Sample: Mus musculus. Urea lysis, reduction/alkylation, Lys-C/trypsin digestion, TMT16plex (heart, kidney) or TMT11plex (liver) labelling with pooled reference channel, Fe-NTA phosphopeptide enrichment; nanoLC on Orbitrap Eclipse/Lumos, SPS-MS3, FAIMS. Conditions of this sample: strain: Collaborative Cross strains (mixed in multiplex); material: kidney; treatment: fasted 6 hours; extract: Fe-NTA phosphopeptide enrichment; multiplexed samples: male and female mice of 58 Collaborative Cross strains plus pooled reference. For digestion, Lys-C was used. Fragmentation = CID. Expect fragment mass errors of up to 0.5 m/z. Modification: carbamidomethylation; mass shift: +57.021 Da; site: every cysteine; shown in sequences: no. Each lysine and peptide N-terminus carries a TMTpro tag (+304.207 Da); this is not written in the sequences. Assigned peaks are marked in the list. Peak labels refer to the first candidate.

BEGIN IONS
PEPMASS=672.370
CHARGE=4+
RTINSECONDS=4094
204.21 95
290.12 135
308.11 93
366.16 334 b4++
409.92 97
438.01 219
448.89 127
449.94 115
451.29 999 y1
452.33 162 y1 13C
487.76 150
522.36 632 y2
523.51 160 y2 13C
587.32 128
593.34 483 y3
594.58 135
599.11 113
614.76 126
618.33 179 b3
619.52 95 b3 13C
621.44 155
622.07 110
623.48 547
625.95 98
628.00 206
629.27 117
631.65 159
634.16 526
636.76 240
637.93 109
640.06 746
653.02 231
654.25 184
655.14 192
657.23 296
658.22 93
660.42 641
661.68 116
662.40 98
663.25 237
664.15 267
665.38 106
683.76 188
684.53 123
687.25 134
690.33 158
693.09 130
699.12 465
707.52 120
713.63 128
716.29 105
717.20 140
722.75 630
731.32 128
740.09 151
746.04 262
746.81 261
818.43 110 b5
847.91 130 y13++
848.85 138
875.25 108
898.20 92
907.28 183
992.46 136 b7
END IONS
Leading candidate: TLVLSSSPTS[Phospho]PTQEPLAAAK
ID confidence: 50%
Other possibilities: TLVLSSS[Phospho]PTSPTQEPLAAAK (prob. 30%); TLVLSS[Phospho]SPTSPTQEPLAAAK (prob. 10%); TLVLSSSPT[Phospho]SPTQEPLAAAK (prob. 5%)
The doubt is over which residue is modified.
Taxon: Mus musculus
Precursor neutral mass: 2685.451 Da